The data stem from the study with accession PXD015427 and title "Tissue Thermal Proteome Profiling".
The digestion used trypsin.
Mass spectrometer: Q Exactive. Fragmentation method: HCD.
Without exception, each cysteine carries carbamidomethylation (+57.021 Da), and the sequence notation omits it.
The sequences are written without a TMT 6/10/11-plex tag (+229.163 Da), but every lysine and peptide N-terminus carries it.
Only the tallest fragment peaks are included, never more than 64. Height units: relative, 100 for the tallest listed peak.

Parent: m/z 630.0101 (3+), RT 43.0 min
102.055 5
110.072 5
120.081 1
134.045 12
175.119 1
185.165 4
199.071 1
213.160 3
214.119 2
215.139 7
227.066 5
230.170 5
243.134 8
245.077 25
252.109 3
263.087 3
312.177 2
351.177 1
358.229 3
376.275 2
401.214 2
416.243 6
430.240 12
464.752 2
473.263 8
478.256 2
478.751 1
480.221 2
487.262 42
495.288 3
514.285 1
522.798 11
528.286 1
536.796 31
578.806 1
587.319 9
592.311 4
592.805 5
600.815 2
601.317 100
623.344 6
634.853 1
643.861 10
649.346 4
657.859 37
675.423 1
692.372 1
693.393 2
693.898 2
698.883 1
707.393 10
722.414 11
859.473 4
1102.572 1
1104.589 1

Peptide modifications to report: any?
The answer is no.

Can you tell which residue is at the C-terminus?
Aspartate (D)

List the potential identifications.
QHQVHNVEIVVLED - very high, 99%

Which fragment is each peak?
601.317	b8(2+)
487.262	b6(2+)
657.859	b9(2+)
536.796	b7(2+)
245.077	y2-H2O
134.045	y1
430.240	b5(2+)
722.414	b4
707.393	b10(2+)
243.134	int(EI)
215.139	int(EI-CO)
623.344	b3
102.055	Imm-E
592.805	b8-NH3(2+)
230.170	tag ion
110.072	Imm-H
859.473	b5
649.346	b9-NH3(2+)
592.311	b8-H2O(2+)
185.165	int(IV-CO)
263.087	y2
213.160	int(IV)
358.229	b1
252.109	int(HN)
495.288	b2
480.221	int(HNVE)
214.119	int(NV)
312.177	b3(2+)
478.256	b2-NH3
478.751	b6-NH3(2+)
351.177	int(VHN)
698.883	b10-NH3(2+)
528.286	b7-NH3(2+)

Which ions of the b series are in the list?
b1, b2, b3, b4, b5, b6, b7, b8, b9 and b10.

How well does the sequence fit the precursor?
The m/z should be 630.0090 in theory, so the error is +1.7 ppm.